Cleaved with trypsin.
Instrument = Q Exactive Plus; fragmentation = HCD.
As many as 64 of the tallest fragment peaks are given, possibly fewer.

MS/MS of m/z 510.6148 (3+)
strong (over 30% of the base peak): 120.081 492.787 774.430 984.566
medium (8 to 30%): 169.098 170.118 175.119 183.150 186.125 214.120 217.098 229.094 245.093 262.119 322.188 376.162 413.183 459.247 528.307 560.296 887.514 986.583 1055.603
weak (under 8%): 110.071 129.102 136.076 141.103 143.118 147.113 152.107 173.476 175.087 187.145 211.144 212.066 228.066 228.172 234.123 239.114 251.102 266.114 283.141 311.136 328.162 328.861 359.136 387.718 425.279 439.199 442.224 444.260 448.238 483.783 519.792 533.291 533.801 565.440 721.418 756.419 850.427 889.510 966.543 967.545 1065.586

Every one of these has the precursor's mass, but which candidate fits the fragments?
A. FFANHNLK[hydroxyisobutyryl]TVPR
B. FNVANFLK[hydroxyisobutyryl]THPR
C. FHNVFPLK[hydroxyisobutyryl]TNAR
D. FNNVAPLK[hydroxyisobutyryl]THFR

Candidate D: FNNVAPLK[hydroxyisobutyryl]THFR. The matched b and y ions number 2 for A, 4 for B, 1 for C and 14 for D.

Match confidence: 90%
Annotation: 110.071: immonium H, 120.081: immonium F, 141.103: internal-AP-CO, 169.098: internal-AP, 175.119: y1, 183.150: internal-PL-CO, 186.125: internal-NV-CO, 211.144: internal-PL, 214.120: internal-NV, 229.094: internal-NN, 234.123: a2, 239.114: internal-TH, 245.093: b2-NH3, 262.119: b2, 322.188: y2, 328.162: internal-NNV, 359.136: b3-NH3, 376.162: b3, 387.718: y5 2+, 425.279: internal-PLK[hydroxyisobutyryl], 442.224: y3-NH3, 444.260: y6 2+, 459.247: y3, 483.783: y7-H2O 2+, 492.787: y7 2+, 519.792: y8-NH3 2+, 528.307: y8 2+, 560.296: y4, 774.430: y5, 887.514: y6, 967.545: y7-NH3, 984.566: y7, 1055.603: y8